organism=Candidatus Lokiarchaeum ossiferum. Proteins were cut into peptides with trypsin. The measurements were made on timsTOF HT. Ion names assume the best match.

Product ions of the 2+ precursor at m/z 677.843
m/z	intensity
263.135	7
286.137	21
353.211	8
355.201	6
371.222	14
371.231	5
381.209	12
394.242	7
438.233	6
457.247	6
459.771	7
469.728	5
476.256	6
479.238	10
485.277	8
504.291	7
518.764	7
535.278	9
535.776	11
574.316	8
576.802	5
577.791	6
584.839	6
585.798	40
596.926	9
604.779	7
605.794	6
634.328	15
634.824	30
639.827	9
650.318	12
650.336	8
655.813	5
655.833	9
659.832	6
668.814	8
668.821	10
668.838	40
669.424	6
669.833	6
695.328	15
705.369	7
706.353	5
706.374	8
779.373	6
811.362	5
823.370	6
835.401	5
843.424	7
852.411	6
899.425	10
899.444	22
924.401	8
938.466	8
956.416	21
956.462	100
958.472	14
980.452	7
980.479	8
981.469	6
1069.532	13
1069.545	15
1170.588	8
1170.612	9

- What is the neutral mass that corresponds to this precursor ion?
  Using (m/z − 1.00728) × 2, the mass is 1353.671 Da.

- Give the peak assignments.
  286.137 → b(3)
381.209 → b(4)-H2O
438.233 → b(5)-H2O
469.728 → y(9)-H2O^2
485.277 → y(4)-H2O
535.278 → y(10)^2
535.776 → y(10)^2 isotope
574.316 → y(5)
576.802 → y(11)-H2O^2
585.798 → y(11)^2
604.779 → b(12)^2
634.328 → y(12)^2
650.318 → b(7)
668.838 → precursor-H2O^2
705.369 → y(6)
852.411 → b(9)
899.444 → y(8)
938.466 → y(9)-H2O
956.462 → y(9)
980.452 → b(10)
1069.545 → y(10)
1170.588 → y(11)

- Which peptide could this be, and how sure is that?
  SPTIGGHMAQLDK
Reliability: almost certain

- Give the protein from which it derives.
  CoB--CoM heterodisulfide reductase iron-sulfur subunit A (NEF87_002030, A0ABY6HQG4), residues 177 to 189.

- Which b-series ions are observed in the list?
  b3, b7, b9, b10 and b12.

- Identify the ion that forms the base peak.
  The signal at m/z 956.462 is annotated y(9): the last 9 residues (GGHMAQLDK), charge 1+.